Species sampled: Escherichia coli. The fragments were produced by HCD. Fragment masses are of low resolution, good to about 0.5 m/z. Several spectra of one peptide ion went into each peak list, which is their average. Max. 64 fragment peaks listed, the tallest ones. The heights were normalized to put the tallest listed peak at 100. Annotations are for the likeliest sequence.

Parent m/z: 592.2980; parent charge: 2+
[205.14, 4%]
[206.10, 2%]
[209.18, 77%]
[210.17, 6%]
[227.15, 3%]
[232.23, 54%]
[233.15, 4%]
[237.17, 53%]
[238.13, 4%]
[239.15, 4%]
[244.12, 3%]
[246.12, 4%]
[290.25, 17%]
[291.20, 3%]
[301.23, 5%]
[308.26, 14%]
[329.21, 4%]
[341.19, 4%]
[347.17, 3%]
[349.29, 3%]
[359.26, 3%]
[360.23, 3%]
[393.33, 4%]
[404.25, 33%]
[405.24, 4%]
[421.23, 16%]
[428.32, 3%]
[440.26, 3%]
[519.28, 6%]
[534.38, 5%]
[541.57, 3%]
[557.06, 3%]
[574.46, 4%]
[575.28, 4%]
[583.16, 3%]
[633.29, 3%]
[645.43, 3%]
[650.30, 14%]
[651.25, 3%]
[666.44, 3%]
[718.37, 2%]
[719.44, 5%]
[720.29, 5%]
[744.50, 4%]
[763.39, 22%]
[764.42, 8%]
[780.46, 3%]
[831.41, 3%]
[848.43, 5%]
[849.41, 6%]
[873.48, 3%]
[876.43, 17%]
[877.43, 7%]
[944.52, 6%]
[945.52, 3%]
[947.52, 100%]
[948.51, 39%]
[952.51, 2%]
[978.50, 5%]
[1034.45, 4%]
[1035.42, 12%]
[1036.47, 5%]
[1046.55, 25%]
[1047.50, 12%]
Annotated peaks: 232.23: y2 +GR; 347.17: y3 +N(deam); 404.25: y4 +G; 519.28: y5 +D; 650.30: y6 +M; 763.39: y7 +I; 876.43: y8 +I; 947.52: y9 +A; 1046.55: y10 +V; 237.17: b2 +HV; 308.26: b3 +A; 421.23: b4 +I; 534.38: b5 +I; 780.46: b7 +MD; 952.51: b9 +GN(deam); 329.21: y3-H2O; 633.29: y6-NH3; 290.25: b3-H2O; 209.18: a2; 393.33: a4; 405.24: y4 M+1; 651.25: y6 M+1; 764.42: y7 M+1; 877.43: y8 M+1; 948.51: y9 M+1; 1047.50: y10 M+1
Candidate: HVAIIMDGN(deam)GR
Confidence: very high
Also possible: n/a
Chemical formula: C49H82N16O16S | Matched intensity: 78% | Backbone bonds with an ion: 9 of 10